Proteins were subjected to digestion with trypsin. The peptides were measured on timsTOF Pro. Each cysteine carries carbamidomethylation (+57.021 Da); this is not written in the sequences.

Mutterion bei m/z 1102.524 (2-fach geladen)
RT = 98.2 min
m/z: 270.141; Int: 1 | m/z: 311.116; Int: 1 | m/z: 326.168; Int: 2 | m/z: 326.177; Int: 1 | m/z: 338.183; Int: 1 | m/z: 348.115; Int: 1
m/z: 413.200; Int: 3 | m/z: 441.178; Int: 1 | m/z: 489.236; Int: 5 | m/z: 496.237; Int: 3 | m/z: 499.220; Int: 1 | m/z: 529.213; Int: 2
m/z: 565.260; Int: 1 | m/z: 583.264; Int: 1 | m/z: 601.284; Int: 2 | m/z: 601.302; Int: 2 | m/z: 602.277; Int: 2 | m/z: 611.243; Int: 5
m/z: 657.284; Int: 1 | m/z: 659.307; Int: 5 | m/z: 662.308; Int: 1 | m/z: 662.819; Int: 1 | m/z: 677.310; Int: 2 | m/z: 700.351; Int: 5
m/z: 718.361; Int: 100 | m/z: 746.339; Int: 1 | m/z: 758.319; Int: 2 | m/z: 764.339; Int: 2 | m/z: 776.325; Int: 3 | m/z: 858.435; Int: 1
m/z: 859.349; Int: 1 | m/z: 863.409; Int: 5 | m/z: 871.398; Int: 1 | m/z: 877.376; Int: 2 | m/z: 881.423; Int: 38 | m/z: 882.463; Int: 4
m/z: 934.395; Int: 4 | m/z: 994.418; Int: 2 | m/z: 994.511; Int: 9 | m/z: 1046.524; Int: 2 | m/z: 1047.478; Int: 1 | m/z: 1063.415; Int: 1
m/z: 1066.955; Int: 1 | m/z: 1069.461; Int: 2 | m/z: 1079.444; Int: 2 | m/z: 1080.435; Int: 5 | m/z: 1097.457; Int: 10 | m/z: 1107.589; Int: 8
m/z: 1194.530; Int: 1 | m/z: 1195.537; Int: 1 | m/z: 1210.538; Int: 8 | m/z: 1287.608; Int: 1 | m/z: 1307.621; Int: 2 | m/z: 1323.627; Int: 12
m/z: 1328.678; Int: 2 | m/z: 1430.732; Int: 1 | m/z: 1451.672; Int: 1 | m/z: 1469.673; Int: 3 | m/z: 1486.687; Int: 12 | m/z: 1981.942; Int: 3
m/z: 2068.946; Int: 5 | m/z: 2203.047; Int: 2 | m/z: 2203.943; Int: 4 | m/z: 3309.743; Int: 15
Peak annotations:
413.200  int(PLDS)
441.178  b(3)+
489.236  int(YPLD)
499.220  int(YSTF)
601.284  int(PLDSTS)
611.243  b(5)-H2O+
700.351  y(7)-H2O+
718.361  y(7)+
758.319  b(6)-H2O+
776.325  b(6)+
863.409  y(8)-H2O+
877.376  b(7)+
881.423  y(8)+
934.395  b(8)+
994.511  y(9)+
1069.461  a(9)+
1079.444  b(9)-H2O+
1080.435  b(9)-NH3+
1097.457  b(9)+
1107.589  y(10)+
1210.538  b(10)+
1323.627  b(11)+
1469.673  b(12)-NH3+
1486.687  b(12)+
2068.946  b(18)-H2O+
Best match: YNYSTFTGYLLYPLDSTSV
Probability: 90%
Backbone bonds with an ion: 8 of 18
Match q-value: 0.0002